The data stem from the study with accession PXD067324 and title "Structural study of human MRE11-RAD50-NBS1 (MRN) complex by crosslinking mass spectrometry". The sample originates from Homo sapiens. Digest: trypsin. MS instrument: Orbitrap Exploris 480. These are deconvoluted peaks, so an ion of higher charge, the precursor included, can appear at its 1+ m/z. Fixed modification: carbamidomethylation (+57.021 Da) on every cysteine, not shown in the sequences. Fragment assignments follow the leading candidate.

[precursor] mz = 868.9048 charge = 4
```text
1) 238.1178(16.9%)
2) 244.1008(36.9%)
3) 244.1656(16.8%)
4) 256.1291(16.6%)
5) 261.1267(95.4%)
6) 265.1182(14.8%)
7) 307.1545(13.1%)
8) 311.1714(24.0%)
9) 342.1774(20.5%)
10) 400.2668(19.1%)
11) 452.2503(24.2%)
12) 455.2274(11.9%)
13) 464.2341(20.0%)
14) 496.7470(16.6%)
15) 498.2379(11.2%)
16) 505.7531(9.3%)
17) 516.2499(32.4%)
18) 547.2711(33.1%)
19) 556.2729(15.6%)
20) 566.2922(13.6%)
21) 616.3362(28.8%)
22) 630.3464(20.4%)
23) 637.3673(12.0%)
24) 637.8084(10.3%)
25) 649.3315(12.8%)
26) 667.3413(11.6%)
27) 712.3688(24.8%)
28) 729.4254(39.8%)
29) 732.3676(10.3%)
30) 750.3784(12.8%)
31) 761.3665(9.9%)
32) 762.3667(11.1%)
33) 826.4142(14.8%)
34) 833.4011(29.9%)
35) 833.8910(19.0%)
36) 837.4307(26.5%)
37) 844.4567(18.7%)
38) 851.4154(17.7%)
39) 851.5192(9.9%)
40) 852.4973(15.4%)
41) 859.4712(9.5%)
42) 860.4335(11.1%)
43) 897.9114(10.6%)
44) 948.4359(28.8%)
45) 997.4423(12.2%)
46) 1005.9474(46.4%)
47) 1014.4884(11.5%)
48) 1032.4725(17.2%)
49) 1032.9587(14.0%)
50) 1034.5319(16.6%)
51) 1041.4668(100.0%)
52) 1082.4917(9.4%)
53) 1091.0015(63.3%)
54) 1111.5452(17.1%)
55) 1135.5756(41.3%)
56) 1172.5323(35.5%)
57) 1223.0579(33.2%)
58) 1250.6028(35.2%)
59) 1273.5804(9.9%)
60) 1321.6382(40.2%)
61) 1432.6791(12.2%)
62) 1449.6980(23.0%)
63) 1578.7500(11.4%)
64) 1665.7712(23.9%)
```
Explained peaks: 244.1656 y2+, 400.2668 y3+, 616.3362 y5+, 729.4254 y6+, 844.4567 y7+, 1034.5319 y8+, 1135.5756 y9+, 1250.6028 y10+, 1321.6382 y11+, 1449.6980 y12+, 1578.7500 y13+, 1665.7712 y14+, 897.9114 y15++, 948.4359 y16++, 1005.9474 y17++, 1041.4668 y18++, 1091.0015 y19++, 1172.5323 y20++, 1223.0579 y21++, 1273.5804 y22++, 261.1267 b2+, 516.2499 b5+, 712.3688 b7+, 826.4142 b8+, 1432.6791 y12-NH3+, 997.4423 y17-NH3++, 1032.9587 y18-NH3++, 1082.4917 y19-NH3++, 452.2503 b5-CH4SO+, 498.2379 b5-H2O+, 1111.5452 b11-H2O+, 238.1178 int(PSA-H2O), 256.1291 int(PSA), 265.1182 int(TY), 311.1714 int(PVN), 566.2922 int(PSAPVN)
Best hit: LM(+15.99)PSAPVNTTTYVADTESEQADTW(+3.99)DLSERPK (confidence 0.90)
Elemental formula: C147H230N38O57S
Calculated mass: 3471.5988 Da
Source protein: Nibrin (NBN, O60934)
Location: 352-382
Species: Homo sapiens
Measured neutral mass: 3471.590 Da
Order not fixed by the main ion series: L1-M2, P3-A5, P6-V7, S27-E28, P30-K31